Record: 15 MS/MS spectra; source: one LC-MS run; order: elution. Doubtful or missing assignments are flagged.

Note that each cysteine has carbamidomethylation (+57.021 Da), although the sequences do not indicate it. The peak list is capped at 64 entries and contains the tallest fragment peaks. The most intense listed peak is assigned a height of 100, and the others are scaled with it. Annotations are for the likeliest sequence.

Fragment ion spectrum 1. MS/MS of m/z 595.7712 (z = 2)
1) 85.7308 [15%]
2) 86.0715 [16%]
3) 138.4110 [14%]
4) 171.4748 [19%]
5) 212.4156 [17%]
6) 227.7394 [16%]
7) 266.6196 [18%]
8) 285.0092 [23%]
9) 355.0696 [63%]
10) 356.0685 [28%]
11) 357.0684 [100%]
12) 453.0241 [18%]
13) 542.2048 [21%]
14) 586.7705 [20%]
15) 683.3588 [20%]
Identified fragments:
683.36 y5
586.77 precursor-18(2+)
Best candidate: MNFDHKENR (prob. 60%) / anything else (prob. 40%)

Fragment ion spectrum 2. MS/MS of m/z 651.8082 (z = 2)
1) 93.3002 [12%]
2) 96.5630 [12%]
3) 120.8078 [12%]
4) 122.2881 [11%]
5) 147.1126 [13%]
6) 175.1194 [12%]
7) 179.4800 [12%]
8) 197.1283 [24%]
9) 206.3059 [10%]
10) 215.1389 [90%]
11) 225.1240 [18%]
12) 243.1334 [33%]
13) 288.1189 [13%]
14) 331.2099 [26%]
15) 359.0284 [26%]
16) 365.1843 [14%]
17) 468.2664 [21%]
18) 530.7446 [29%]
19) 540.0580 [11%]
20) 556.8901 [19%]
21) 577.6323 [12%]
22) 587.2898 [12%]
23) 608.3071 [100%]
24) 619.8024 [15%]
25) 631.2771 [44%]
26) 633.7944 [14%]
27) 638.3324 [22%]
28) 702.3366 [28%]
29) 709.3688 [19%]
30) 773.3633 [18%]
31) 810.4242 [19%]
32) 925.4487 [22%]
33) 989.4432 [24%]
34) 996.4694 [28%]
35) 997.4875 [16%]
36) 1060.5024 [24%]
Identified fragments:
175.12 y1 +R
331.21 y3 +GV
468.27 y4 +H
702.34 y6 +SM(ox)
773.36 y7 +A
989.44 y9 +DT
1060.50 y10 +A
530.74 y10(2+)
587.29 y11(2+) +L
243.13 b2 +EL
638.33 y6-64
709.37 y7-64
810.42 y8-64
925.45 y9-64
225.12 b2-18
215.14 a2
288.12 internal ADT
Best candidate: ELADTASM(ox)HGVR (prob. 99%)

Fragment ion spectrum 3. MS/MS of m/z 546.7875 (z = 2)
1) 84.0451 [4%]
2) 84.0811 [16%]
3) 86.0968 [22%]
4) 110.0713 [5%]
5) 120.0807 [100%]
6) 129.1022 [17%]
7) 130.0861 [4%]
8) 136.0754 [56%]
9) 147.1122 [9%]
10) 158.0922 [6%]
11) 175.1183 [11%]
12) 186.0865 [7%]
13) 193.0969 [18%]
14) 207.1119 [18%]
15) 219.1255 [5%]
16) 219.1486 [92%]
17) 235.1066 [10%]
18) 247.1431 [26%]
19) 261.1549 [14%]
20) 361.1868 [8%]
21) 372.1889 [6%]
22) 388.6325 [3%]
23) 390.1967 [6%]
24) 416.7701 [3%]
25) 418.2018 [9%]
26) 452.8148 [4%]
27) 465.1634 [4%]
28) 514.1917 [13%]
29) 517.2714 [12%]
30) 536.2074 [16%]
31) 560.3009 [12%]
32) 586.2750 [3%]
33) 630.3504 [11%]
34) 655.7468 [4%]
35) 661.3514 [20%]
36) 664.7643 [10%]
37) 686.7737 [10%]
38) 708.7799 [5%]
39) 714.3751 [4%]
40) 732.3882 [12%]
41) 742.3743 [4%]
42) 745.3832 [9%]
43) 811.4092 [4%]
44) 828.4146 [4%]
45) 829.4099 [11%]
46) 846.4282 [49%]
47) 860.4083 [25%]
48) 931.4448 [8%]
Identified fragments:
147.11 y1 +K
261.15 y2 +N
390.20 y3 +E
560.30 y5 +GL
661.35 y6 +T
732.39 y7 +A
846.43 y8 +N
247.14 b2 +FV
361.19 b3 +N
129.10 y1-18
130.09 y1-17
372.19 y3-18
714.38 y7-18
828.41 y8-18
829.41 y8-17
219.15 a2
158.09 internal NA-28
186.09 internal NA
84.05 Imm-E-18
84.08 Imm-K-17
86.10 Imm-L/I
120.08 Imm-F
Best candidate: FVNATGLENK (prob. 99%)
Likely co-fragmented peptide: YADDIVQDR, 2+, precursor 547.76. Ions: y1 175.12, b2 235.11, y3 418.20, b4 465.16, y4 517.27, y5 630.35, y6 745.38, y7 860.41, y8 931.44

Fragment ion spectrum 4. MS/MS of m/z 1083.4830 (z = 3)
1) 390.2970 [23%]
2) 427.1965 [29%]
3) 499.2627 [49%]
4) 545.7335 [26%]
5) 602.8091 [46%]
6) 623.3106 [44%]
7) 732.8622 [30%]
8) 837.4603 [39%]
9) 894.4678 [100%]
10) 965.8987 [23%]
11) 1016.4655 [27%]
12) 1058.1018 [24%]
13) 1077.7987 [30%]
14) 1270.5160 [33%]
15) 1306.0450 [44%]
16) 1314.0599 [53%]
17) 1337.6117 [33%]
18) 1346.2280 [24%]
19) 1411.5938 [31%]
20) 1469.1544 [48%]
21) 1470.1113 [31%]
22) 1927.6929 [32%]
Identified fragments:
499.26 y4
837.46 y7 +PLQ
894.47 y8 +G
732.86 y13(2+)
427.20 b5
623.31 b7 +PV
602.81 y11-17(2+)
1077.80 precursor-17(3+)
Best candidate: SPQGGPVSEDENANGETDQDQAQGPLQTNHK (prob. 60%) / anything else (prob. 40%)

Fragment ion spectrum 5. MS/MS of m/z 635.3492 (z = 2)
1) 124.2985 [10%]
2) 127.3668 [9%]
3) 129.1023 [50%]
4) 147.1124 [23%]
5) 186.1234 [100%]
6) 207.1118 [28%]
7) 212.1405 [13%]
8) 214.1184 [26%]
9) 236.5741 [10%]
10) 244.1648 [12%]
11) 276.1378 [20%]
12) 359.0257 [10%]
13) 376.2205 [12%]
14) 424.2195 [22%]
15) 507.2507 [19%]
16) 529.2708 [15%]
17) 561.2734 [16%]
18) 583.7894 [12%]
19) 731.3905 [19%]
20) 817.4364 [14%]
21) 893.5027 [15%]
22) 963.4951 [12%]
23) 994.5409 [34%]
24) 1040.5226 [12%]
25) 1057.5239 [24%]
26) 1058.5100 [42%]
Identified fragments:
147.11 y1 +K
424.22 y4 +YGG
893.50 y9
994.54 y10 +T
276.14 b2 +M(ox)K
129.10 y1-18
186.12 y2-18
212.14 b2-64
Best candidate: M(ox)KTSLGLVYGGK (prob. 90%)

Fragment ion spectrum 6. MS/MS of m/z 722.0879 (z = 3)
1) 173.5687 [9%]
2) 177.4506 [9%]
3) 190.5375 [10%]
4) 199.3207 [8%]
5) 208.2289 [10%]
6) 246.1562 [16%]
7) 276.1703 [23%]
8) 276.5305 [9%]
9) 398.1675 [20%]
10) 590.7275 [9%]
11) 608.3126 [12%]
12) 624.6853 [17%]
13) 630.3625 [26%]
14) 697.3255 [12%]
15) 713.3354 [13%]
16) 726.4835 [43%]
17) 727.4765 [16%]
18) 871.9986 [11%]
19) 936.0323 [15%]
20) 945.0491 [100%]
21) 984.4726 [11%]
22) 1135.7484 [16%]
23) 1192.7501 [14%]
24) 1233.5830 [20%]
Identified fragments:
726.48 y6
1135.75 y10
945.05 y18(2+)
630.36 y18(3+)
276.17 b2 +FK
936.03 y18-18(2+)
398.17 internal PNGE
Best candidate: FKPNGEVAEGPAIKPLKQIK (prob. 60%) / anything else (prob. 40%)

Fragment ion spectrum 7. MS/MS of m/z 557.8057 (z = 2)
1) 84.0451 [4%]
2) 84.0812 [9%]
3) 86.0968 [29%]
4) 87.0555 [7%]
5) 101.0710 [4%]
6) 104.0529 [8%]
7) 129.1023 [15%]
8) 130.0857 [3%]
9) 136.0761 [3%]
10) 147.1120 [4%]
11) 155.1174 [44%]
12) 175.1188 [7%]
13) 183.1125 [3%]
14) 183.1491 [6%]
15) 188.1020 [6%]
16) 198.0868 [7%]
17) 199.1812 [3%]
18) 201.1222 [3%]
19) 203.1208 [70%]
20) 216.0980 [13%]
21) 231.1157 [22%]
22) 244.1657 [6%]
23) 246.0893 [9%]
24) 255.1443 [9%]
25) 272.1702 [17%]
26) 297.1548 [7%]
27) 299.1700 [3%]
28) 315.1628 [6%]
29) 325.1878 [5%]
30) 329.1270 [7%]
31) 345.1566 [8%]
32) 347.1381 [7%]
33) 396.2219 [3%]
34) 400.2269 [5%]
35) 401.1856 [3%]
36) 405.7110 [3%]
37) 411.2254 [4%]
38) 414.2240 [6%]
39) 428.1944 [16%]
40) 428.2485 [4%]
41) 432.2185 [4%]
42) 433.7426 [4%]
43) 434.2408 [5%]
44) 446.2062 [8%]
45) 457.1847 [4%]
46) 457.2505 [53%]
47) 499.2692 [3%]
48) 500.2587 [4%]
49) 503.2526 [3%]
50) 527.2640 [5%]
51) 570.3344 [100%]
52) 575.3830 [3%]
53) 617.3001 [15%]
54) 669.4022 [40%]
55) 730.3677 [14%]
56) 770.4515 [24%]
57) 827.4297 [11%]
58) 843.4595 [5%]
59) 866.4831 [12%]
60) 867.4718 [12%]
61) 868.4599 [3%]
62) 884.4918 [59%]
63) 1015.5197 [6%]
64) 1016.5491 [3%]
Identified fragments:
175.12 y1 +R
272.17 y2 +P
400.23 y3 +Q
457.25 y4 +G
570.33 y5 +L
669.40 y6 +V
770.45 y7 +T
884.49 y8 +N
1015.52 y9 +M
231.12 b2 +VM
345.16 b3 +N
446.21 b4 +T
255.14 y2-17
866.48 y8-18
867.47 y8-17
433.74 y8-18(2+)
434.24 y8-17(2+)
499.27 y9-18(2+)
428.19 b4-18
527.26 b5-18
203.12 a2
183.11 internal TV-18
188.10 internal NT-28
198.09 internal NT-18
201.12 internal TV
216.10 internal NT
246.09 internal MN
297.15 internal NTV-18
299.17 internal LGQ
315.16 internal NTV
329.13 internal MNT-18
347.14 internal MNT
396.22 internal LGQP
428.25 internal NTVL
84.05 Imm-Q-17
86.10 Imm-L/I
87.06 Imm-N
101.07 Imm-Q
104.05 Imm-M
Best candidate: VMNTVLGQPR (prob. 99%)

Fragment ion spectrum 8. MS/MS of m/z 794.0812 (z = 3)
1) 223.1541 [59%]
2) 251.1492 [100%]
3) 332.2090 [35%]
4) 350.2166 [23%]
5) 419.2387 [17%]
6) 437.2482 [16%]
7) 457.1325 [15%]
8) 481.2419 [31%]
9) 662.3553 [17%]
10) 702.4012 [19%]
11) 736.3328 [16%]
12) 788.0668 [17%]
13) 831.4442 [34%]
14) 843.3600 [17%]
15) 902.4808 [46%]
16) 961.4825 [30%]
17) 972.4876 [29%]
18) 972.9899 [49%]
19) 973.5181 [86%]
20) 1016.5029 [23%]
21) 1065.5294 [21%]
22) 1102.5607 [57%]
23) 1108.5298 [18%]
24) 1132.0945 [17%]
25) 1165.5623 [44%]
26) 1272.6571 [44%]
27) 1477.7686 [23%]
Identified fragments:
702.40 y6
831.44 y7 +E
902.48 y8 +A
973.52 y9 +A
1102.56 y10 +E
1272.66 y12 +GL
972.49 y19(2+)
1065.53 y21(2+) +VS
251.15 b2 +HL
350.22 b3 +V
437.25 b4 +S
662.36 b7 +PAG
961.48 b10 +NQG
481.24 b10(2+)
1108.53 b11 +F
1165.56 b12 +G
332.21 b3-18
419.24 b4-18
223.15 a2
788.07 precursor-18(3+)
972.99 y19(2+) isotope
Best candidate: HLVSPAGNQGFGLEAAEANKEIK (prob. 99%)

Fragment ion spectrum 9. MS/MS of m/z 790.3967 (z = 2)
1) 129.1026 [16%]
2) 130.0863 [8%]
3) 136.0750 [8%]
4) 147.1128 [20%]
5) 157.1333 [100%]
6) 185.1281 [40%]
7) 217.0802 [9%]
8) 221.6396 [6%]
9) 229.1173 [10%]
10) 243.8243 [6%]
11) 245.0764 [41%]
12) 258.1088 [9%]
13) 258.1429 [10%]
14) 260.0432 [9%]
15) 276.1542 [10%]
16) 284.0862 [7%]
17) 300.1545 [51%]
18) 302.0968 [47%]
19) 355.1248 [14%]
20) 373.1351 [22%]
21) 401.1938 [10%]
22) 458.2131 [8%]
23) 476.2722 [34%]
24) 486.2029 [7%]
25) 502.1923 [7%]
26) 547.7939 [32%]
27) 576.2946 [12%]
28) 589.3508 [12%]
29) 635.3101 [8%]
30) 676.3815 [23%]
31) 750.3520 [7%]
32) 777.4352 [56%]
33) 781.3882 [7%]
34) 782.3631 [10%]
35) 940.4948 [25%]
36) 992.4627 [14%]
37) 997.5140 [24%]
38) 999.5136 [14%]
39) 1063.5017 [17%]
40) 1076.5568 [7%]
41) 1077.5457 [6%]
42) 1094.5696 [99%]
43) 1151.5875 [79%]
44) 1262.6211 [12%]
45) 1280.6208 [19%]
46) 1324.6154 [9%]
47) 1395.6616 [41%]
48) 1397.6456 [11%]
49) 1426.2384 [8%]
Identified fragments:
147.11 y1 +K
276.15 y2 +E
476.27 y4 +SL
589.35 y5 +I
676.38 y6 +S
777.44 y7 +T
940.49 y8 +Y
997.51 y9 +G
1094.57 y10 +P
547.79 y10(2+)
1151.59 y11 +G
576.29 y11(2+)
1280.62 y12 +E
1395.66 y13 +D
185.13 b2 +AI
300.15 b3 +D
129.10 y1-18
130.09 y1-17
258.14 y2-18
1076.56 y10-18
1077.55 y10-17
1262.62 y12-18
157.13 a2
781.39 precursor-18(2+)
217.08 internal DE-28
229.12 internal ID
245.08 internal DE
284.09 internal DEG-18
302.10 internal DEG
136.08 Imm-Y
Best candidate: AIDEGPGYTSISLEK (prob. 99%)

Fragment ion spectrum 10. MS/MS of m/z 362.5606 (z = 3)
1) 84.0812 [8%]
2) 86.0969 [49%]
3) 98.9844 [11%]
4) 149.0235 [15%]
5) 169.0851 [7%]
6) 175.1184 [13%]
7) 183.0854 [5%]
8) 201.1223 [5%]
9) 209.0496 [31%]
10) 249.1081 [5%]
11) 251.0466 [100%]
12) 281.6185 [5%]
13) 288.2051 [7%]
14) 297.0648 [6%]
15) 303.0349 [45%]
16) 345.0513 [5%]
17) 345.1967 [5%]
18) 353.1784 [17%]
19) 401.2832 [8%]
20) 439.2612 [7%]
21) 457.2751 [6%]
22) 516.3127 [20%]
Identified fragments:
175.12 y1 +R
288.21 y2 +L
401.28 y3 +I
516.31 y4 +D
457.28 b4
439.26 b4-18
84.08 Imm-K-17
86.10 Imm-L/I
Best candidate: KTNLLDILR (prob. 99%)

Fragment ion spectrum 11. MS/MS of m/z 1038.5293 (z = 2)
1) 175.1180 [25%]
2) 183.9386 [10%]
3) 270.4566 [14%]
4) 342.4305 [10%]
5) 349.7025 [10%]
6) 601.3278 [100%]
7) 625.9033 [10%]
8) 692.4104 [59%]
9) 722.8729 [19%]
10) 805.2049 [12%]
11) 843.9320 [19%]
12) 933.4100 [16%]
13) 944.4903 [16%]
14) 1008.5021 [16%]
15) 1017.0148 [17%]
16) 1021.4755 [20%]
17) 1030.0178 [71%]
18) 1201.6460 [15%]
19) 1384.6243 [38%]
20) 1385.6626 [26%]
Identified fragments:
175.12 y1 +R
692.41 y6
944.49 y8 +HD
1201.65 y10 +TR
601.33 y10(2+)
722.87 y12(2+) +QD
843.93 y14(2+) +IE
1384.62 b11
1030.02 precursor-17(2+)
Best candidate: IFEIEQDTRHDVVAFTR (prob. 90%)

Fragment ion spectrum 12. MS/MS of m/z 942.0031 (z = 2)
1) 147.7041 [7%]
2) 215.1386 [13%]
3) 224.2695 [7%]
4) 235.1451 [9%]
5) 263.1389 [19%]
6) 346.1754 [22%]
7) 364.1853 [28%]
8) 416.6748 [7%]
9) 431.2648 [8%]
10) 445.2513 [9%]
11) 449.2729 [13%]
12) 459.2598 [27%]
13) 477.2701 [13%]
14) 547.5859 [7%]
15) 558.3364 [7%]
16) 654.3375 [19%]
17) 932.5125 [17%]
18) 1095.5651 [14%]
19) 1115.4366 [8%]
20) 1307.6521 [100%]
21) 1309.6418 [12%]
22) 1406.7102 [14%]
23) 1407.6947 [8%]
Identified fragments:
932.51 y8
1095.57 y9 +Y
1307.65 y11 +PD
654.34 y11(2+)
1406.71 y12 +V
263.14 b2 +YV
364.19 b3 +T
477.27 b4 +I
346.18 b3-18
459.26 b4-18
558.34 b5-18
235.15 a2
449.27 a4
215.14 internal TI
Best candidate: YVTIVPDYPKEGVQFK (prob. 90%)

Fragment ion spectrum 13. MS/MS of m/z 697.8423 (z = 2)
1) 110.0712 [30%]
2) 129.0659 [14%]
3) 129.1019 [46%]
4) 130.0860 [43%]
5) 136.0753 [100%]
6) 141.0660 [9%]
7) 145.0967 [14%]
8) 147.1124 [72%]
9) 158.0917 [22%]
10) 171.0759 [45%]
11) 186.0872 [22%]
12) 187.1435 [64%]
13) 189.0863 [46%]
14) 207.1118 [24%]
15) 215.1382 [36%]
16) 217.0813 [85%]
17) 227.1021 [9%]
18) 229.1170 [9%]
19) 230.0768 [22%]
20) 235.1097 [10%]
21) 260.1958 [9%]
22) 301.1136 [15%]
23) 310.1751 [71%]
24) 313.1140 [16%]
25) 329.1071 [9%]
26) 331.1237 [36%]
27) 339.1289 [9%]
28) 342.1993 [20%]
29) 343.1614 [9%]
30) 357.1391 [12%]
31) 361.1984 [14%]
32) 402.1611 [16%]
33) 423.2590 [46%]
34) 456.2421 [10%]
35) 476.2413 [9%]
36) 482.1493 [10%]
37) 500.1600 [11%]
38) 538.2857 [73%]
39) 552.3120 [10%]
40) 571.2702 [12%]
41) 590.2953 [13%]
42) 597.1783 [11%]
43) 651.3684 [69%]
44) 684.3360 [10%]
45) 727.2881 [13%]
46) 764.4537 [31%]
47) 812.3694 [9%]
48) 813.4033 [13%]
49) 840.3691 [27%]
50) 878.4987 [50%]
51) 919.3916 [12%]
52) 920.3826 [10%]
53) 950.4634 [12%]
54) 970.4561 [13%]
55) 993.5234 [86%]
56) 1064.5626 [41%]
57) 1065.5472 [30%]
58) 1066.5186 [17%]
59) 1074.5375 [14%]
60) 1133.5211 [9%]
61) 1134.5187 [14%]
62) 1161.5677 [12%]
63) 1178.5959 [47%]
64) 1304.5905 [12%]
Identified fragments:
147.11 y1 +K
310.18 y2 +Y
423.26 y3 +L
538.29 y4 +D
651.37 y5 +L
764.45 y6 +L
878.50 y7 +N
993.52 y8 +D
1064.56 y9 +A
1178.60 y10 +N
217.08 b2 +TD
331.12 b3 +N
402.16 b4 +A
129.10 y1-18
130.09 y1-17
1161.57 y10-17
313.11 b3-18
500.16 b5-17
727.29 b7-17
840.37 b8-17
189.09 a2
158.09 internal NA-28
186.09 internal NA
229.12 internal LD
230.08 internal DN
301.11 internal DNA
342.20 internal LLD
343.16 internal DNL
456.24 internal DNLL
136.08 Imm-Y
Best candidate: TDNADNLLDLYK (prob. 99%)

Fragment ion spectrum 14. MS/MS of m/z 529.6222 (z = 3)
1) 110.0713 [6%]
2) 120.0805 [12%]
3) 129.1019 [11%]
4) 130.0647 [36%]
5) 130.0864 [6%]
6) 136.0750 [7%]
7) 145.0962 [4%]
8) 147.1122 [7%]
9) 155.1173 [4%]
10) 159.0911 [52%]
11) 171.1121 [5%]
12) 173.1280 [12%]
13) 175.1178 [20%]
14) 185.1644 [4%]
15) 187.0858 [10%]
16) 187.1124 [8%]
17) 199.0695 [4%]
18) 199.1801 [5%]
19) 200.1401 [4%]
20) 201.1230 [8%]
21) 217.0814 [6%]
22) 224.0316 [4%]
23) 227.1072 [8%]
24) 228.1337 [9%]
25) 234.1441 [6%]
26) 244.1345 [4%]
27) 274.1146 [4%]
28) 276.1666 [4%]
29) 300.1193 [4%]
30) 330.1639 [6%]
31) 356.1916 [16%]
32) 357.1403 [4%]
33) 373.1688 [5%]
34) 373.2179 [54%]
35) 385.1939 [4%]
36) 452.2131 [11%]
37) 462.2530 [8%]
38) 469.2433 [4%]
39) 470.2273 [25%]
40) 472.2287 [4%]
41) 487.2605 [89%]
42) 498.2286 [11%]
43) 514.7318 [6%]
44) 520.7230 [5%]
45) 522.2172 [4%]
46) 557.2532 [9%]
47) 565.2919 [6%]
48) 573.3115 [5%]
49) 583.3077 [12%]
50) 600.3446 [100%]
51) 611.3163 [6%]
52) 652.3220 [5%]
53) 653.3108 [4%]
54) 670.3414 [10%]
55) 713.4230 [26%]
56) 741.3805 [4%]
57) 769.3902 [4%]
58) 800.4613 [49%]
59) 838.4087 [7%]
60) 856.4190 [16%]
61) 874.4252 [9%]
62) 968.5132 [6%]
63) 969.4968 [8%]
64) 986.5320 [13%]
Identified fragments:
175.12 y1 +R
276.17 y2 +T
373.22 y3 +P
187.11 y3(2+)
487.26 y4 +N
244.13 y4(2+)
600.34 y5 +I
713.42 y6 +I
800.46 y7 +S
986.53 y8 +W
171.11 b2 +LG
874.43 b8
356.19 y3-17
469.24 y4-18
968.51 y8-18
470.23 b5-18
583.31 b6-18
769.39 b7-18
856.42 b8-18
969.50 b9-18
173.13 internal SI-28
199.07 internal SE-18
200.14 internal IN-28
201.12 internal SI
217.08 internal SE
228.13 internal IN
330.16 internal SEI
159.09 Imm-W
Best candidate: LGTSEIWSIINPTR (prob. 99%)

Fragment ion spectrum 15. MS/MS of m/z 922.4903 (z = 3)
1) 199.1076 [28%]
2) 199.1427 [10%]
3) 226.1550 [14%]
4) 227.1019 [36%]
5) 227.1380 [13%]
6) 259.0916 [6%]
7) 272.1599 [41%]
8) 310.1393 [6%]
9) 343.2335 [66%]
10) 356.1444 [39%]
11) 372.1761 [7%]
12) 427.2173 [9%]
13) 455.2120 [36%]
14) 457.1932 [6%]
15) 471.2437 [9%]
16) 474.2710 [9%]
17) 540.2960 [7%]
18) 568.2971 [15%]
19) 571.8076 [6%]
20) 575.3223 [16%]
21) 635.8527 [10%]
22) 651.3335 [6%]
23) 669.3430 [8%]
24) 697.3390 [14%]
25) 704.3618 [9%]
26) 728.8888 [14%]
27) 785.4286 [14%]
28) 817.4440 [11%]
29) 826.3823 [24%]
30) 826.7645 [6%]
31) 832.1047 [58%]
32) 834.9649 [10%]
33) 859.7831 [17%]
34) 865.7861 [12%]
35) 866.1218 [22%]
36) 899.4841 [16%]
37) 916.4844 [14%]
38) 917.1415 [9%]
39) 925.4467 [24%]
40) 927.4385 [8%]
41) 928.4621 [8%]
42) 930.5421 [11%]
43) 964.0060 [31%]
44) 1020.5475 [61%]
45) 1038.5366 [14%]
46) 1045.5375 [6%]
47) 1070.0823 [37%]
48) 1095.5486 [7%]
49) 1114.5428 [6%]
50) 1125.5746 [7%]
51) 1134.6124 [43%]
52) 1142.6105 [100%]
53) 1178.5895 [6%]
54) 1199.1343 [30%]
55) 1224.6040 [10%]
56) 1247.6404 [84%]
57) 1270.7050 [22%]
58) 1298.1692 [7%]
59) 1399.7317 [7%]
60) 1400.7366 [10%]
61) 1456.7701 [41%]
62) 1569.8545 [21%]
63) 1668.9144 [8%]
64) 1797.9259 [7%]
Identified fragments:
343.23 y3 +PVK
474.27 y4 +M
575.32 y5 +T
704.36 y6 +E
817.44 y7 +L
1142.61 y10 +PDI
571.81 y10(2+)
1270.71 y11 +K
635.85 y11(2+)
1399.73 y12 +E
1456.77 y13 +G
728.89 y13(2+)
1569.85 y14 +L
785.43 y14(2+)
1668.91 y15 +V
834.96 y15(2+)
899.48 y16(2+) +E
964.01 y17(2+) +E
1020.55 y18(2+) +L
1070.08 y19(2+) +V
1134.61 y20(2+) +E
1199.13 y21(2+) +E
1247.64 y22(2+) +P
832.10 y22(3+)
1298.17 y23(2+) +T
865.79 y23(3+)
272.16 b3 +GLT
1125.57 y10-17
1178.59 b11-18
916.48 precursor-18(3+)
199.11 internal TP
226.16 internal KP
227.10 internal PE
259.09 internal EE
356.14 internal PEE
372.18 internal LEE
455.21 internal PEEV
457.19 internal TPEE
471.24 internal EEVL
568.30 internal PEEVL
669.34 internal PDILET
697.34 internal PEEVLE
866.12 y23(3+) isotope
1400.74 y12 isotope
Best candidate: GLTPEEVLEEVLGEKPDILETMPVK (prob. 99%)

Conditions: The sample originates from Bacillus atrophaeus ATCC 9372. The sample: strain: ATCC 9372; material: spores; extract: SDS-PAGE single band, trypsin digest. Proteins were subjected to digestion with trypsin. MS instrument: Q Exactive HF.